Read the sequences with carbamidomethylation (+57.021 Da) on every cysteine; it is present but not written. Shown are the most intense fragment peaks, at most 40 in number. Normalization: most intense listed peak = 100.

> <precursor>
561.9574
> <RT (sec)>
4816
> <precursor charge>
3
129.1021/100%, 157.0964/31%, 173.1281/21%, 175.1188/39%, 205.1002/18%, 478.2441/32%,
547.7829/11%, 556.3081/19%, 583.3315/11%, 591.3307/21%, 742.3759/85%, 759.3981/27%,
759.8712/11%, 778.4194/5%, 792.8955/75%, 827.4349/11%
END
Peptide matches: {"VTGQGRLDEHLTAMR": "90%"}
Mods: none; Chemical formula: C69H118N24O23S; Error: -1.1 ppm; Share of listed intensity explained: 55%; From protein: Sulfatase N-terminal domain-containing protein (PP_1838, Q88LT9); Protein's organism: Pseudomonas putida; Precursor neutral mass: 1682.850 Da
Marked peaks:
- y13 2+, 742.38
- y14 2+, 792.90
- y1, 175.12
- y4, 478.24
- a2, 173.13
- y5, 591.33
- b8, 827.43

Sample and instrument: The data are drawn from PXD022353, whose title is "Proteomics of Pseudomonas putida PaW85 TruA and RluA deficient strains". Source organism: Pseudomonas putida KT2440. The study asks how loss of the tRNA pseudouridine synthases TruA or RluA changes the proteome of Pseudomonas putida, in relation to an elevated mutation frequency. Wild-type, truA deletion and rluA deletion strains were grown in three independent cultures each to mid-log phase and compared by label-free whole-cell proteomics. Experimental condition: strain: PaW85 (KT2440 isogenic); material: whole cells; genotype: rluA deletion; medium: M9 glucose + casamino acids; time: mid-log phase. The peptides come from proteins digested with trypsin. The mass spectrometer used for acquisition was LTQ Orbitrap XL.